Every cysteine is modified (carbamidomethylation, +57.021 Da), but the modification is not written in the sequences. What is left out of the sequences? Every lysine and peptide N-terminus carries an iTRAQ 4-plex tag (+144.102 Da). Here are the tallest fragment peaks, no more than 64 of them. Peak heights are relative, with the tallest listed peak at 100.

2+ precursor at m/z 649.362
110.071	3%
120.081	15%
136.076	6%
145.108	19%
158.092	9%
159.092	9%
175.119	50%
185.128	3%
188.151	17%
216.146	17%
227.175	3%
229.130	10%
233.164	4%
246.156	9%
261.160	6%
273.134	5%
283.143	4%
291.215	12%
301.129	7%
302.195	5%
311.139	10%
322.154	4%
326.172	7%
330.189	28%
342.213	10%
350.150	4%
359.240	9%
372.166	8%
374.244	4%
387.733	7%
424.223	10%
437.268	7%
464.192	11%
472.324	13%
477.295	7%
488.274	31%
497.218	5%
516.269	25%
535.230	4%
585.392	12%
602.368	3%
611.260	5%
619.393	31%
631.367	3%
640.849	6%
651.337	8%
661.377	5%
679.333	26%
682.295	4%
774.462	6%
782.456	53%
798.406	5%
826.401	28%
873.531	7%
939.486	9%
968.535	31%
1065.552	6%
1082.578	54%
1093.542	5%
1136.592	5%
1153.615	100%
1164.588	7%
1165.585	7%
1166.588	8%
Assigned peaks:
y8	1082.58
y6	782.46
y1	175.12
y5	619.39
a3	488.27
y7	968.54
b2	330.19
b5	826.40
b4	679.33
b3	516.27
cleaved tag	145.11
a1	188.15
b1	216.15
imm(F)	120.08
y4	472.32
NWY internal	464.19
y2-NH3	229.13
YF internal	311.14
YFL internal	424.22
y3-NH3	342.21
y2	246.16
y3	359.24
y1-NH3	158.09
imm(W)	159.09
b6	939.49
a4	651.34
NW internal	301.13
y8-NH3	1065.55
precursor-NH3++	640.85
imm(Y)	136.08
FL internal	261.16
a5	798.41
a2	302.20
WYF internal	497.22
NWYF internal	611.26
NW-CO internal	273.13
FL-CO internal	233.16
WY internal	350.15
FLL internal	374.24
YF-CO internal	283.14
WY-CO internal	322.15
y5-NH3	602.37
LA internal	185.13
LL internal	227.18
Possible peptides: {"ANWYFLLAR": "almost certain, 99%"}
Modified residues: only the fixed ones; Elemental formula: C61[13C]3H92N15[15N]O13; Theoretical neutral mass: 1296.7101 Da; Matched intensity: 74%; Bond coverage: 8 of 8; Protein's organism: Mus musculus; Precursor neutral mass: 1296.709 Da

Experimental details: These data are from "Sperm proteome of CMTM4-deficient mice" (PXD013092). Taxonomy: Mus musculus. Experimental condition: material: sperm; itraq mix: Cmtm4 knockout and wild type. The proteins had been digested by trypsin. Instrument for these spectra: Q Exactive.